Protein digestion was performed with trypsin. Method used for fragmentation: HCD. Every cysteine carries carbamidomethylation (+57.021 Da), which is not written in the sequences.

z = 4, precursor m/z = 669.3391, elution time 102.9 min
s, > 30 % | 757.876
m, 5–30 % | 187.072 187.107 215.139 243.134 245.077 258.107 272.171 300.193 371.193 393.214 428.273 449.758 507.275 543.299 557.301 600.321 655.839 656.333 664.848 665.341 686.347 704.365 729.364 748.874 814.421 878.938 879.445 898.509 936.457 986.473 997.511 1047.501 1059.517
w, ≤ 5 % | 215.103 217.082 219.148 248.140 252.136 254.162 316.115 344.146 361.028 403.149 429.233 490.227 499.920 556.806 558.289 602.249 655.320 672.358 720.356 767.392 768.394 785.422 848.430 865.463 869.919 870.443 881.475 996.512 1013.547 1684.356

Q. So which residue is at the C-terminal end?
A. Arginine, R.

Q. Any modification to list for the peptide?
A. None.

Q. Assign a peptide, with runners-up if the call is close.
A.
1. SVLEQFVDEIGEESVDLIEDRPR (prob. 99%)

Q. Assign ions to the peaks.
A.
- y13 2+, 757.876
- y16 2+, 936.457
- y7 2+, 449.758
- y14 2+, 814.421
- y11 2+, 664.848
- y3, 428.273
- y10 2+, 600.321
- y12 2+, 729.364
- b2, 187.107
- y8 2+, 507.275
- internal DE, 245.077
- internal LEQ, 371.193
- y2, 272.171
- y11-NH3 2+, 656.333
- b6, 704.365
- y15 2+ iso1, 879.445
- internal GE, 187.072
- b6-H2O, 686.347
- y18 2+, 1059.517
- y7, 898.509
- internal LE, 243.134
- b9, 1047.501
- b3, 300.193
- y15 2+, 878.938
- internal EQ, 258.107
- y13-H2O 2+, 748.874
- y4, 543.299
- y8-NH3 iso1, 997.511
- y6 2+, 393.214
- internal LE-CO, 215.139
- y11-H2O 2+, 655.839
- y5-NH3, 655.320
- y8-NH3, 996.512
- internal VD, 215.103
- y12-H2O 2+, 720.356
- y8, 1013.547
- y6-NH3, 768.394
- internal ES, 217.082
- y9 2+, 556.806
- y7-NH3, 881.475
- y6, 785.422
- b4, 429.233
- internal VDE, 344.146
- internal GEES, 403.149
- internal QFVD, 490.227
- y2-H2O, 254.162
- internal GEE, 316.115

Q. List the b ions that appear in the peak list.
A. b2, b3, b4, b6 and b9.